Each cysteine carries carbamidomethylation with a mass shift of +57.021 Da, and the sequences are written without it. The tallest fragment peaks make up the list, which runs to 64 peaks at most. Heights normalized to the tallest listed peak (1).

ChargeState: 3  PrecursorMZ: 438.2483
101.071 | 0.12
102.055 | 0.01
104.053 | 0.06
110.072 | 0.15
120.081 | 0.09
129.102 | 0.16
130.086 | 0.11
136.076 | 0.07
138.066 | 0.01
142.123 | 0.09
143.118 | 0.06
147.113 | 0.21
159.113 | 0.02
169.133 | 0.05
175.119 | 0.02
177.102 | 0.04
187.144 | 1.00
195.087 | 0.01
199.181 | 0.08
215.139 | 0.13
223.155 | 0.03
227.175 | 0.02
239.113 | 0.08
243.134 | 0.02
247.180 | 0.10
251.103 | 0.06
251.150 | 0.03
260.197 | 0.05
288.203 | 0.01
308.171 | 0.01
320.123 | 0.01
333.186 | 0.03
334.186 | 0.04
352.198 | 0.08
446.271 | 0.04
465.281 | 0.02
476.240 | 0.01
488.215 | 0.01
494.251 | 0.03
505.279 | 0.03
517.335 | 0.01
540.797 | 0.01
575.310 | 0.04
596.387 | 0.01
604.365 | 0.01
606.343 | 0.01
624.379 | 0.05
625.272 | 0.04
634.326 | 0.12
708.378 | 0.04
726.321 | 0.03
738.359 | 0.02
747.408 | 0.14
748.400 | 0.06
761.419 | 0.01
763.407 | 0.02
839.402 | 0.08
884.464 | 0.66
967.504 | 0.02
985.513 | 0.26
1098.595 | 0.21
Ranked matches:
1) TIITHIENMIK [99%]
Modifications: none | Theoretical neutral mass: 1311.7221 Da | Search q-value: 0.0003 | Protein: Large ribosomal subunit protein uL6 (NEMVEDRAFT_v1g242566, A7S3C2) | Protein's organism: Nematostella vectensis | Measured neutral mass: 1311.723 Da | Order not fixed by the main ion series: N8-M9
Peak annotations: 187.144 a2, 884.464 y7, 985.513 y8, 1098.595 y9, 147.113 y1, 129.102 y1-18, 110.072 H immonium, 747.408 y6, 215.139 b2, 634.326 y5, 130.086 y1-17, 352.198 int ITH, 199.181 int II-28, 239.113 int TH, 104.053 M immonium, 260.197 y2, 334.186 int ITH-18, 223.155 int HI-28, 505.279 y4, 251.150 int HI, 227.175 int II, 243.134 int IE, 465.281 int IITH, 967.504 y8-18, 540.797 y9-18^2+, 606.343 y10^2+, 102.055 E immonium, 488.215 int IENM

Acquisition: Organism(s): Nematostella vectensis. Digest: trypsin. Which instrument? Q Exactive. The peak lists were processed by MaxQuant, which moves fragments of known charge to their 1+ m/z.